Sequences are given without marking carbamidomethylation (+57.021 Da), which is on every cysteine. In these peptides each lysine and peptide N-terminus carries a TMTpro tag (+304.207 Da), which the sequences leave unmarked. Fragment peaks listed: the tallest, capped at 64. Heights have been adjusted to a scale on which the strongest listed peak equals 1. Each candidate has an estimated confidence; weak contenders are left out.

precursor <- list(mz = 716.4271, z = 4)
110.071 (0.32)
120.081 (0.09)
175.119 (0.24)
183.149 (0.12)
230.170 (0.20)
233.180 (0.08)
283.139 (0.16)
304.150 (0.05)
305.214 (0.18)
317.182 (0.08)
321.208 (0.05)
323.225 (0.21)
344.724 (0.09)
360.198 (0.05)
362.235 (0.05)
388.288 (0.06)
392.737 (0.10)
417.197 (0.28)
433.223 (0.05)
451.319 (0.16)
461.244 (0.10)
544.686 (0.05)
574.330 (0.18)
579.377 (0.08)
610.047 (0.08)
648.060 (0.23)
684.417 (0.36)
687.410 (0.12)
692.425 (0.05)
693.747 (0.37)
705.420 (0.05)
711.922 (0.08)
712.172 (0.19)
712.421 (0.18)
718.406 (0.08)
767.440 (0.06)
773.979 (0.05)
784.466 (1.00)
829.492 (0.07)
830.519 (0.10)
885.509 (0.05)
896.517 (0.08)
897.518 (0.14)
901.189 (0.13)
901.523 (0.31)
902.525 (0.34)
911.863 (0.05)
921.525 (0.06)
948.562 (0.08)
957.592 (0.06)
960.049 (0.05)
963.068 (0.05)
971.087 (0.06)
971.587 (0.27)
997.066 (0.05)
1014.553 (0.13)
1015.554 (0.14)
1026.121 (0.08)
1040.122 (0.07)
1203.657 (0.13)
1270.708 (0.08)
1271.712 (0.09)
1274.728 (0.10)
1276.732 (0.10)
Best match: QVRPVTEKLPANHPLLTGQR, confident
PTMs: only the fixed ones | Chemical formula: C115[13C]14H218N34[15N]4O34 | Mass error: -1.9 ppm | Explained intensity: 51% | Precursor neutral mass: 2861.679 Da | Order not shown by the fragments: Q1-R3, P4-K8, P10-A11, G18-Q19
Annotation: y7 784.47, b13^3 693.75, imm H 110.07, b12^2 971.59, y1 175.12, b12^3 648.06, precursor-17^4 712.17, precursor-17^4 iso1 712.42, y5 574.33, intact tag 305.21, int PAN 283.14, y11 1203.66, y6 687.41, y4 461.24, b9^2 830.52, y7^2 392.74, b3^2 344.72, precursor-18^4 711.92, b11^3 610.05, b13^2 1040.12, y8 921.53, y7-17 767.44, b8^2 773.98, y3 360.20, b12-17^2 963.07

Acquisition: The material is from Homo sapiens. Enzyme used for proteolysis: trypsin. Tandem mass spectra were obtained on Orbitrap Exploris 480 by means of HCD fragmentation.